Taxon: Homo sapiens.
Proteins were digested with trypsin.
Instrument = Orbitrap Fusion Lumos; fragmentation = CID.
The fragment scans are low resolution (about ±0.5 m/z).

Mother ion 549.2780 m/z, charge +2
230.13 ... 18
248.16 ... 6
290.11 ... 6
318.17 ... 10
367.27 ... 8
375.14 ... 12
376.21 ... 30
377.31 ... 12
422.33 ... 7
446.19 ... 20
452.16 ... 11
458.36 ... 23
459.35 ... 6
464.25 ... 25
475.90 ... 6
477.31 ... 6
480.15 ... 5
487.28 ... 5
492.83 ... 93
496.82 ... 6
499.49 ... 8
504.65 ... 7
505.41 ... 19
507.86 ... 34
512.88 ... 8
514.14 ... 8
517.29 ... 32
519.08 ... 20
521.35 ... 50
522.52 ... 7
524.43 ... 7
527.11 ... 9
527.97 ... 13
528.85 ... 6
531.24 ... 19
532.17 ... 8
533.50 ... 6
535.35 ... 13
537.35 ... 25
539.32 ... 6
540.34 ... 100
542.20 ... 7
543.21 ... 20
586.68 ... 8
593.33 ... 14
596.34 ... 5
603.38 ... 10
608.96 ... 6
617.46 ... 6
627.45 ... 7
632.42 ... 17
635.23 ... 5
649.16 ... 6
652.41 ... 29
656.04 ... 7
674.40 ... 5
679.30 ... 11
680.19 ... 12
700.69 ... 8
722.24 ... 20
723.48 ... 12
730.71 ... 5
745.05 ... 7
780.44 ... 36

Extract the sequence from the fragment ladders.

The neutral mass of the precursor (m/z 549.2780, 2+) is 1096.541 Da.

The y series is read from the C-terminus and starts from water plus a proton (19.018):
y1 376.21: +357.19 = K(+229.16)
y2 505.41: +129.20 = E
y3 652.41: +147.00 = a mass that would fit F, or M(+15.99)
y ion 780.44: +128.03 = a gap that could be Q, or A + G
Between the last y ion and the whole peptide (MH+): 317.11 = a gap that could be M + W

Series: b; read from: N-terminus; start: a proton (1.007):
b ion 318.17: +317.16 = a gap that could be M + W
b ion 375.14: +56.97 = G
b ion 446.19: +71.05 = A
b ion 593.33: +147.14 = a mass that would fit F, or M(+15.99)
b ion 722.24: +128.91 = E
Subtracting water and the last b ion from MH+: 357.30 = K(+229.16)

That gives (317.16 Da)GA(147.14 Da)EK(+229.16); these steps do not settle the rest.

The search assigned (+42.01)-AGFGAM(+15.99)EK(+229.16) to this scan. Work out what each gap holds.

(+42.01)-AGF accounts for the 317.16 gap (calc. 317.138).
M(+15.99) accounts for the 147.14 gap (calc. 147.035).
Peptide mass: 1096.543 Da (calculated).

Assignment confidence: 0.99
Peaks accounted for: 540.34: prec-H2O++, 492.83: y7++, 780.44: y5, 376.21: y1, 652.41: y3, 464.25: y6++, 446.19: b5, 722.24: b7, 505.41: y2, 593.33: b6, 375.14: b4, 318.17: b3, 290.11: a3, 487.28: y2-H2O